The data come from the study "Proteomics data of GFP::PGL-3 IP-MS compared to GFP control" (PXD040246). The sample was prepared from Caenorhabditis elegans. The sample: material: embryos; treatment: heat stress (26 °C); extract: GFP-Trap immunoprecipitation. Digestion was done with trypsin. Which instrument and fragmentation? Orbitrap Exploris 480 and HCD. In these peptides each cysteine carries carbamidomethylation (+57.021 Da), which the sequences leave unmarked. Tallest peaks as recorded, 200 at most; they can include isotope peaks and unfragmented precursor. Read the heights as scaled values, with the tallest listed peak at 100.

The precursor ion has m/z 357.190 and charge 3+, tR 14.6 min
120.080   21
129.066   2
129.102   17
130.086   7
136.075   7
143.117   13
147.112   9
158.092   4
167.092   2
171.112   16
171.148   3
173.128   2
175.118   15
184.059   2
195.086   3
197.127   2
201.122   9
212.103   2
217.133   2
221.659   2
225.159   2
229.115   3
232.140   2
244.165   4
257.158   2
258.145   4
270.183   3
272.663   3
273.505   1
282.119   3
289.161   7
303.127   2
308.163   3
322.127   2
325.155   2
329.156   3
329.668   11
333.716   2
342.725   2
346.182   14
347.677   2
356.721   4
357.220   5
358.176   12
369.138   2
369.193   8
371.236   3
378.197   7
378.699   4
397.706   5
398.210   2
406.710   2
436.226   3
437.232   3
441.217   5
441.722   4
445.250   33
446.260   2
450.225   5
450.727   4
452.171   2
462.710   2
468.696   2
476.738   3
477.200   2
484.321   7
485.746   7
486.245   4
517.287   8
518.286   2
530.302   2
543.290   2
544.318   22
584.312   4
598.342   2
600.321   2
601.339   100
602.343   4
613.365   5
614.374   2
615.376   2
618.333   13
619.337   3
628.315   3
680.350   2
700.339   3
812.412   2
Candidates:
1) VASGHTGWVR (0.99)
PTMs: none
Formula: C47H72N16O13
Explained intensity: 28%
Backbone bonds with an ion: 7 of 9
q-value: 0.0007
Observed mass: 1068.548 Da
Order not shown by the fragments: G7-V9
Peak annotations:
| m/z | ion |
|---|---|
| 175.12 | y1 |
| 517.29 | y4 |
| 618.33 | y5 |
| 378.20 | y6^2 |
| 812.41 | y7 |
| 406.71 | y7^2 |
| 450.23 | y8^2 |
| 485.75 | y9^2 |
| 171.11 | b2 |
| 258.15 | b3 |
| 158.09 | y1-NH3 |
| 257.16 | y2-NH3 |
| 600.32 | y5-H2O |
| 369.19 | y6-H2O^2 |
| 397.71 | y7-H2O^2 |
| 441.22 | y8-H2O^2 |
| 476.74 | y9-H2O^2 |
| 143.12 | a2 |
| 282.12 | int SGH |
| 378.70 | y6^2 M+1 |
| 398.21 | y7-H2O^2 M+1 |
| 441.72 | y8-H2O^2 M+1 |
| 450.73 | y8^2 M+1 |
| 486.25 | y9^2 M+1 |
| 518.29 | y4 M+1 |
| 619.34 | y5 M+1 |